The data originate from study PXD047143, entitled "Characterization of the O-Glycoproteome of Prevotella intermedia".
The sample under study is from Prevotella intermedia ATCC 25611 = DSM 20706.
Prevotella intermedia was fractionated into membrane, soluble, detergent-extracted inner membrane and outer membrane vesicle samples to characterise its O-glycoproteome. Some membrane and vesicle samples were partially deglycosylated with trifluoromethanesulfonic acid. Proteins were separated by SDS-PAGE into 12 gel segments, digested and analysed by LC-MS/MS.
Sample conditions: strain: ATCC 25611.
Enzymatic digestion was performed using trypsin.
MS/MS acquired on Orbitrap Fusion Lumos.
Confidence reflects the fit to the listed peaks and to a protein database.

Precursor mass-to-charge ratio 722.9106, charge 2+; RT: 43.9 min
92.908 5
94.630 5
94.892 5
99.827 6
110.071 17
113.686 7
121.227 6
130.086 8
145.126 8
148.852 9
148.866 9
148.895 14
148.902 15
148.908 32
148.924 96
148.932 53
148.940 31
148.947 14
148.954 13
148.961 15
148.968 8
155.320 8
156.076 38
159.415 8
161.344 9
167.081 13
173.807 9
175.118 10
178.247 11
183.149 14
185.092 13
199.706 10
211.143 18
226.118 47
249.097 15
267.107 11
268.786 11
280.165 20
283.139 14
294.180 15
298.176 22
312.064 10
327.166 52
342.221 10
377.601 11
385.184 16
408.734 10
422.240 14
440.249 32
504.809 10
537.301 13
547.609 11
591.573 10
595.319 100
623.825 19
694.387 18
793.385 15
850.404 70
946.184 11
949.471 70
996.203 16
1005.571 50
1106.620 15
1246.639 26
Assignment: IPQTPLTVPLTQH (prob. 0.99)
Molecular formula: C66H109N17O19
Explained intensity: 35%
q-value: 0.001
Termini: one end was not made by the enzyme
Identified fragments: y1 +H 156.076, y3 +TQ 385.184, y5 +PL 595.319, y6 +V 694.387, y9 +PLT 1005.571, y10 +T 1106.620, b2 +IP 211.143, b4 +QT 440.249, b5 +P 537.301, y2-NH3 267.107, b4-H2O 422.240, a2 183.149, internal TVP-H2O 280.165, internal TVP 298.176, internal PQT 327.166, H immonium 110.071